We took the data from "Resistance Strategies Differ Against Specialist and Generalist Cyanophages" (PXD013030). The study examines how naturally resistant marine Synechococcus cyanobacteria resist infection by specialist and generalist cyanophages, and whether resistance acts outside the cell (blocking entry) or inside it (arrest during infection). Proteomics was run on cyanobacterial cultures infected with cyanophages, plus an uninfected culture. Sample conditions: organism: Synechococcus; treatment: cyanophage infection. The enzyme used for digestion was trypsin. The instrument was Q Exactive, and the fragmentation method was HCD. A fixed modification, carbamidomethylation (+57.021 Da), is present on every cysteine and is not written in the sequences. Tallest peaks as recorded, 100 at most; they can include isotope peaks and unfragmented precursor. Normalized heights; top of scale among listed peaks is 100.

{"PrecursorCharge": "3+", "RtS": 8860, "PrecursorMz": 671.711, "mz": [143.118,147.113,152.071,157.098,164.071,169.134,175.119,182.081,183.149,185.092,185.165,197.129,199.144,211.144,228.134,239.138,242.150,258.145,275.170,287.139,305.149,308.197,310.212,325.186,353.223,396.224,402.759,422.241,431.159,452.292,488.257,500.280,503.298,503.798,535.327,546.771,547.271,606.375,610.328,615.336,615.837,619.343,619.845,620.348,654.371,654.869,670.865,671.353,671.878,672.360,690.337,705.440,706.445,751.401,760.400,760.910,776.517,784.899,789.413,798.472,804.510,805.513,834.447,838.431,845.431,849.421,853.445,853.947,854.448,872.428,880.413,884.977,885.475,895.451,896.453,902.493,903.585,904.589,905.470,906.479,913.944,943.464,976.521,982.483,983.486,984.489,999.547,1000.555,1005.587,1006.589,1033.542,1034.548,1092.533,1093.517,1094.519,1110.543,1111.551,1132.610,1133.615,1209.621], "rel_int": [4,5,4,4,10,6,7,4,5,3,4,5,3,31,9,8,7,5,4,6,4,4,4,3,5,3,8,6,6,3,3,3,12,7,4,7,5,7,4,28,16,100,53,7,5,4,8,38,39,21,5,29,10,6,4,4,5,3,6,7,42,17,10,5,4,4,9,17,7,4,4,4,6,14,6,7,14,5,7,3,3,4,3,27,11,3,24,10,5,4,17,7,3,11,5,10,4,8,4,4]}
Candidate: IPRPAAVVVQSGSSELFQK
Probability correct: 0.99
Modified residues: none | Theoretical neutral mass: 2012.1055 Da | Explained intensity: 34% | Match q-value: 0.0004
Explained peaks:
* 147.113 = y1
* 175.119 = b3-H2O++
* 183.149 = a2
* 211.144 = b2
* 242.150 = int. AAV
* 258.145 = y2-NH3
* 275.170 = y2
* 353.223 = b7++
* 402.759 = b8++
* 422.241 = y3
* 452.292 = b9++
* 546.771 = y10-H2O++
* 547.271 = y10-H2O++ 13C
* 606.375 = b6
* 705.440 = b7
* 706.445 = b7 13C
* 751.401 = y6
* 776.517 = a8
* 804.510 = b8
* 805.513 = b8 13C
* 838.431 = y7
* 895.451 = y8
* 896.453 = y8 13C
* 903.585 = b9
* 904.589 = b9 13C
* 982.483 = y9
* 983.486 = y9 13C
* 984.489 = y9 13C2
* 1092.533 = y10-H2O
* 1093.517 = y10-NH3
* 1094.519 = y10-NH3 13C
* 1110.543 = y10
* 1111.551 = y10 13C
* 1209.621 = y11
Further peaks fit a co-eluting peptide: IPVGAAGFEQVVR (2+, m/z 671.88): b3 310.212, y7 834.447, y9 976.521, y10 1033.542, y11 1132.610